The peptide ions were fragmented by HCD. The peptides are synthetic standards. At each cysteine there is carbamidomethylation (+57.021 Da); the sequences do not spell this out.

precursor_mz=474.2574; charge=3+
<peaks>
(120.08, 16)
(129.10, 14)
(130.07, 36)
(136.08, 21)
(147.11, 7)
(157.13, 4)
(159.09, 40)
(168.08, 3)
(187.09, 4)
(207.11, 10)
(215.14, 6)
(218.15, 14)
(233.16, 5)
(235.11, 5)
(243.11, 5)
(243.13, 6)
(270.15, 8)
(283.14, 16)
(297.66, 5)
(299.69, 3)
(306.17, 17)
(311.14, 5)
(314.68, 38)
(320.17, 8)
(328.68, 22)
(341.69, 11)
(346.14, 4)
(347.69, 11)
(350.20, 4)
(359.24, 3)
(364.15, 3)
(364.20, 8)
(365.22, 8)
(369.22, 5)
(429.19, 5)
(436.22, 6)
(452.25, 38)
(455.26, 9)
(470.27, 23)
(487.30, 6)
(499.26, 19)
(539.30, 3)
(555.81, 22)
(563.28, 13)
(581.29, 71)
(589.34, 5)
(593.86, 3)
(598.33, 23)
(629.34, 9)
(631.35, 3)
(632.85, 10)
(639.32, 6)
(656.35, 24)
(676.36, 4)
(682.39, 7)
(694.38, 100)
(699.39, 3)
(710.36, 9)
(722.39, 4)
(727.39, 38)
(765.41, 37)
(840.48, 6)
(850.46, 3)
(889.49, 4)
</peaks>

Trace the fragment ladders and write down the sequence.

With a charge of 3+, the precursor at m/z 474.2574 amounts to 1419.750 Da as a neutral molecule.

Stepping through the y ions from the C-terminus, beginning from water plus a proton (19.018):
y1 147.11: +128.09 = K
y2 218.15: +71.04 = A
y3 365.22: +147.07 = F
y4 452.25: +87.03 = S
y5 581.29: +129.04 = E
y6 694.38: +113.09 = L/I
y7 765.41: +71.03 = A
From the end of the y ladder to the whole peptide (MH+): 655.35 = a stretch of undetermined residues

Start at 1.007 (a proton) and follow the b series from the N-terminus:
b? 470.27: +469.26 = a stretch of undetermined residues
b? 656.35: +186.08 = W
b? 727.39: +71.04 = A
b? 840.48: +113.09 = L/I

What the steps support is (469.26 Da)WALESFAK; they leave the rest open. Leu and Ile weigh the same, so both are written L.

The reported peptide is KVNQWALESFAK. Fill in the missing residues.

469.26 = KVNQ (calculated 469.265)
Calculated mass 1419.751 Da; observed 1419.750 Da.

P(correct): 99%
Ion assignments:
120.08 immonium F
129.10 y1-H2O+
147.11 y1+
159.09 immonium W
207.11 internal-SF-CO
215.14 internal-LE-CO
218.15 y2+
235.11 internal-SF
243.11 internal-NQ
243.13 internal-LE
320.17 b5-NH3++
328.68 b5++
346.14 internal-ESF-H2O
347.69 y6++
364.15 internal-ESF
364.20 b6++
365.22 y3+
429.19 internal-NQW
452.25 y4+
470.27 b4+
499.26 internal-QWAL
563.28 y5-H2O+
581.29 y5+
639.32 b5-NH3+
656.35 b5+
676.36 y6-H2O+
694.38 y6+
699.39 a6+
710.36 b6-NH3+
727.39 b6+
765.41 y7+
840.48 b7+